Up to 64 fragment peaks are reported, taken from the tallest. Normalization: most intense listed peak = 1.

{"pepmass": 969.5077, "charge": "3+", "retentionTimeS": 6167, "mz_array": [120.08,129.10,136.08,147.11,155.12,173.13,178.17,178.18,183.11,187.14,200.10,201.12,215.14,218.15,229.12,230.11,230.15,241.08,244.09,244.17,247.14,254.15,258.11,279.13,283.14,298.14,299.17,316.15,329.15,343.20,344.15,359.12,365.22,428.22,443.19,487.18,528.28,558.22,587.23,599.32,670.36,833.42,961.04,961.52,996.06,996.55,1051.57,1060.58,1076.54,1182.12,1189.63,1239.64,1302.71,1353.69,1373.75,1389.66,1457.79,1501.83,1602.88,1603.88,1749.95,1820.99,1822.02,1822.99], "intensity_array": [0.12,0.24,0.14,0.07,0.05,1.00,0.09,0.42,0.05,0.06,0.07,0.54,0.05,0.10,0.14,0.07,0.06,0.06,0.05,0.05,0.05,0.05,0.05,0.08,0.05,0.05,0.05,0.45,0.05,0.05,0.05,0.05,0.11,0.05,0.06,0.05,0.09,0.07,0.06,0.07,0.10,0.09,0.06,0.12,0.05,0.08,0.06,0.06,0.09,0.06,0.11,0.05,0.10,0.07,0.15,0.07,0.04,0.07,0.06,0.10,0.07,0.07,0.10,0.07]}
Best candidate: TVDLDNEQ[+0.9840]AVAFTKALIDKYAAYFAK
Est. probability: 0.70
Close rivals: TVDLDN[+0.9840]EQAVAFTKALIDKYAAYFAK - 0.25
Matched peaks (top candidate):
147.11  y1
218.15  y2
365.22  y3
183.11  y3 2+
528.28  y4
599.32  y5
670.36  y6
833.42  y7
961.52  y8
1076.54  y9
1189.63  y10
1302.71  y11
1373.75  y12
1501.83  y13
1602.88  y14
1749.95  y15
1820.99  y16
996.06  y18 2+
1060.58  y19 2+
1182.12  y21 2+
1239.64  y22 2+
1353.69  y24 2+
201.12  b2
316.15  b3
129.10  y1-H2O
1051.57  y19-H2O 2+
298.14  b3-H2O
173.13  a2
229.12  internal DL
230.15  internal TK
244.09  internal NE
344.15  internal DLD
359.12  internal DNE
120.08  immonium F
136.08  immonium Y
996.55  y18 2+ isotope
1603.88  y14 isotope

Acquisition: The peptides result from digestion with trypsin. How were the spectra acquired? On Orbitrap Fusion Lumos, using HCD.